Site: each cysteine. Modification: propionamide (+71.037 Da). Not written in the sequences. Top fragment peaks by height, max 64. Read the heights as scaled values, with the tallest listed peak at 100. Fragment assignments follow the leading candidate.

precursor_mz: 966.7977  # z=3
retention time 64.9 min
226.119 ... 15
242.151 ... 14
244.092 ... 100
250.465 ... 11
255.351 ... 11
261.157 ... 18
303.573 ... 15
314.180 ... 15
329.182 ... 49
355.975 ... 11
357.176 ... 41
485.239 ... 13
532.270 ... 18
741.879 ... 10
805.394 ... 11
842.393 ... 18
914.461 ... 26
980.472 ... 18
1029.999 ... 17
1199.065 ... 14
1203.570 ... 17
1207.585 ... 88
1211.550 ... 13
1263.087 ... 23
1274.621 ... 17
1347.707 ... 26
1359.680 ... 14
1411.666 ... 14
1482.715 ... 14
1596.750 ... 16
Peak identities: 244.092 = b3, 1207.585 = y23++, 329.182 = a4, 357.176 = b4, 914.461 = y9, 1263.087 = y24-NH3++, 980.472 = y19++, 532.270 = y5, 261.157 = y2, 1274.621 = y13, 1203.570 = y12, 1029.999 = y20++, 1596.750 = y16, 226.119 = internal-QP, 1482.715 = y15, 1199.065 = y23-NH3++, 1411.666 = y14, 242.151 = internal-IQ, 485.239 = b5
Suggested sequence: DAGIQPEEVSYINAHATSTPLGDAAENK (prob. 90%)
Formula: C123H192N34O47
Mass error: +1.2 ppm
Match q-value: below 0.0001
Protein: 3-oxoacyl-[acyl-carrier-protein] synthase, mitochondrial (OXSM, Q0VCA7)

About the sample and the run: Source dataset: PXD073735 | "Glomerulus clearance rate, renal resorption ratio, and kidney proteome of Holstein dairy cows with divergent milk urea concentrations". Sample species: Bos taurus. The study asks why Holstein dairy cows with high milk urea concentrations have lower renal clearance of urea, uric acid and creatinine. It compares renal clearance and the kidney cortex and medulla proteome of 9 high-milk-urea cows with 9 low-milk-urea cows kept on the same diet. Recorded for this sample: strain: German Holstein; material: kidney cortex and medulla; medium: total mixed ration, 15% crude protein. Digested with trypsin. The mass spectrometer used for acquisition was Q Exactive HF.